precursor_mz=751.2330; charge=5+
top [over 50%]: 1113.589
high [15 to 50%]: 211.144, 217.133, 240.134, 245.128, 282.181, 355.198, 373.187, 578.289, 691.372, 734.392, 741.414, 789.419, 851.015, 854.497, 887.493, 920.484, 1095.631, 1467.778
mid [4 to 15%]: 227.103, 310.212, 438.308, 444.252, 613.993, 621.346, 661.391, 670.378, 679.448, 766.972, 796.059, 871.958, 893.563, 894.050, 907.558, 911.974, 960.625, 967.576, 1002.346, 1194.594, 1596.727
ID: KIDELAALLQKPLVPALVPFQPEKPEPVISNTTR, very likely, 90%
PTMs: none
Calculated monoisotopic mass: 3751.1288 Da
Precursor mass error: -0.0 ppm
Intensity explained: 87%
Bond coverage: 16 of 33
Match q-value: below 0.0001
From protein: Anthranilate synthase component 1 (trpE, Q8KCH3)
Species: Chlorobaculum tepidum
Observed mass: 3751.129 Da
Residues the ladder does not order: K1-A6, K11-V14, P15-A16, F20-Q21, P22-E23, P25-E26, P27-V28, S30-R34
Fragment annotation: 211.144 -> internal PL | 217.133 -> internal PF-CO | 227.103 -> internal PE | 245.128 -> internal PF | 282.181 -> internal PAL | 310.212 -> internal PLV | 355.198 -> internal PEK | 373.187 -> internal PFQ | 438.308 -> internal KPLV | 444.252 -> y8²⁺ | 578.289 -> y5 | 613.993 -> y16³⁺ | 621.346 -> y11²⁺ | 670.378 -> b6 | 691.372 -> y6 | 734.392 -> y13²⁺ | 741.414 -> b7 | 766.972 -> b14²⁺ | 789.419 -> y14-H2O²⁺ | 851.015 -> b16²⁺ | 854.497 -> b8 | 871.958 -> y15²⁺ | 887.493 -> y8 | 907.558 -> b17²⁺ | 911.974 -> y16-NH3²⁺ | 920.484 -> y16²⁺ | 967.576 -> b9 | 1095.631 -> b10 | 1113.589 -> y10 | 1467.778 -> y13

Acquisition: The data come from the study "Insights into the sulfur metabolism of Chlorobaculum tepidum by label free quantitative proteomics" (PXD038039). The sample originates from Chlorobaculum tepidum TLS. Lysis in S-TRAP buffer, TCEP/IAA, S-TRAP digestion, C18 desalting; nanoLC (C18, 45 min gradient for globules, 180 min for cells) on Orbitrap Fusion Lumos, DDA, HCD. Experimental condition: material: whole cell lysate; time: 20 hours post incubation. Proteins were subjected to digestion with trypsin. Ions fragmented via HCD.